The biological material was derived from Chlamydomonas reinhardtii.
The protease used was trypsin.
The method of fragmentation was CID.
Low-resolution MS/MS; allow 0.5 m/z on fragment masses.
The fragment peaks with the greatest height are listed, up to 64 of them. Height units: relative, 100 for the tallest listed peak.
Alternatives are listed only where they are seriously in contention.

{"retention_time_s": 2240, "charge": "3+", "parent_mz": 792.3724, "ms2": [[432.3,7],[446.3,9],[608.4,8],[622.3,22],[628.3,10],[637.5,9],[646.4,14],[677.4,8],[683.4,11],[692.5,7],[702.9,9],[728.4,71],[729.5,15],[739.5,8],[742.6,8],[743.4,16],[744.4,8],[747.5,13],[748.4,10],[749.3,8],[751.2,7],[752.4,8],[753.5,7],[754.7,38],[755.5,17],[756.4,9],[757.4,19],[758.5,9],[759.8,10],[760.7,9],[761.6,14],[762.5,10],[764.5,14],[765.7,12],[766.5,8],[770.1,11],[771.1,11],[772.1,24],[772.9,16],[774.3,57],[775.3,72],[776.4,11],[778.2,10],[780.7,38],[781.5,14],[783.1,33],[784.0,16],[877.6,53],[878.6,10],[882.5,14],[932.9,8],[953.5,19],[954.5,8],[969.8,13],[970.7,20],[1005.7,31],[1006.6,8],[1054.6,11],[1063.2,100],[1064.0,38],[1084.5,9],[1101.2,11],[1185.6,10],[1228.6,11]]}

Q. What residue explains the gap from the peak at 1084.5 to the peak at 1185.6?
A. Peak-to-peak difference 101.1; matches threonine (T), residue mass 101.0.

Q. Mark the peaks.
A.
* 1063.2 = y20^2
* 877.6 = y16^2
* 754.7 = y6 or y21^3
* 1005.7 = y19^2
* 622.3 = b6
* 953.5 = y8
* 764.5 = y14^2
* 646.4 = b13^2
* 882.5 = y7
* 747.5 = b15^2
* 1101.2 = b21^2
* 683.4 = y5
* 1185.6 = y10
* 637.5 = b13-H2O^2
* 1084.5 = y9
* 954.5 = y8 isotope

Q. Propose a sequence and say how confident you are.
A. LHDAGQPEEAAATMAQAEELHR
Probability correct: 0.99